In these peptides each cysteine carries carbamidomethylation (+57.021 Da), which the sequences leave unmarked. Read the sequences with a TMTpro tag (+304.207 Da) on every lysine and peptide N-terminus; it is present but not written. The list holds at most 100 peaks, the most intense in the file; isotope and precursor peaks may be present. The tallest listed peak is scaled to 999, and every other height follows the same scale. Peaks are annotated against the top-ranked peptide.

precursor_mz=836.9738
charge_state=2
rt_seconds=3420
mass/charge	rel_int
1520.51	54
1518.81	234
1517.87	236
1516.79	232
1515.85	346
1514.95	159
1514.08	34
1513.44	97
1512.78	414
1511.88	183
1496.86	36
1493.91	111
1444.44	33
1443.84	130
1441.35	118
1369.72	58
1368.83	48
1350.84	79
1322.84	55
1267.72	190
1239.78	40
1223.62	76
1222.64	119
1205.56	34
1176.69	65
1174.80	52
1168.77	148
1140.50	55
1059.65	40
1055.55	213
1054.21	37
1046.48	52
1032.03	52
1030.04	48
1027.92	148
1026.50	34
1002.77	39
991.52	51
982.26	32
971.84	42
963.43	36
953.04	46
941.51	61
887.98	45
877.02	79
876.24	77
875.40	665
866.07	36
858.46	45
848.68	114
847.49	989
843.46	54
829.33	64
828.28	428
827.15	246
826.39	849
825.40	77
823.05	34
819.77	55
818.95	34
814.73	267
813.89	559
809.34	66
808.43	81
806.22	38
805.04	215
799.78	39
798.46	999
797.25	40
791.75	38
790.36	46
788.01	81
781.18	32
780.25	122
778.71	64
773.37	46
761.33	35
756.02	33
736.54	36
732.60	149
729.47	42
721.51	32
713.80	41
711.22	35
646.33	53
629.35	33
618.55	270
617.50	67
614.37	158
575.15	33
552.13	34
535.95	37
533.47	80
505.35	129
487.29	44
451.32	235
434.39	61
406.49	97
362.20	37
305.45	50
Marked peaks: y1 at 451.32, y2 at 614.37, y3 at 729.47, y4 at 826.39, y5 at 941.51, y6 at 1055.55, y7 at 1168.77, y8 at 1267.72, b2 at 505.35, b3 at 618.55, b4 at 732.60, b5 at 847.49, b7 at 1059.65, b8 at 1222.64, y1-NH3 at 434.39, y4-H2O at 808.43, b2-H2O at 487.29, b8-NH3 at 1205.56, p-H2O²⁺ at 828.28, b5 isotope at 848.68, b8 isotope at 1223.62
Top candidate: TVINDPS[Formyl]YK, strong
Chemical formula: C63[13C]14H123N13[15N]4O23
Theoretical neutral mass: 1671.9329 Da
Matched intensity: 35%
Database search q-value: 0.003
Organism: Mus musculus

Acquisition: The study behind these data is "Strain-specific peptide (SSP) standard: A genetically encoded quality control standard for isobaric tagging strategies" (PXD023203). Taxonomy: Mus musculus. Mouse liver proteins digested with trypsin, peptides labelled with TMTpro 16-plex, pooled 1:1 across channels, C18 SPE; Orbitrap Eclipse LC-MS with hrMS2, SPS-MS3 or RTS-MS3 acquisition, with or without FAIMS. The sample: material: liver; mixed channels: liver from 8 mouse strains (129S1/SvImJ, A/J, C57BL/6J, CAST/EiJ, NOD/ShiLtJ, NZO/HlLtJ, PWK/PhJ, WSB/EiJ). The protease here was trypsin. The peptide ions were fragmented by CID; the mass spectrometer was Orbitrap Eclipse. Fragment masses are of low resolution, good to about 0.5 m/z.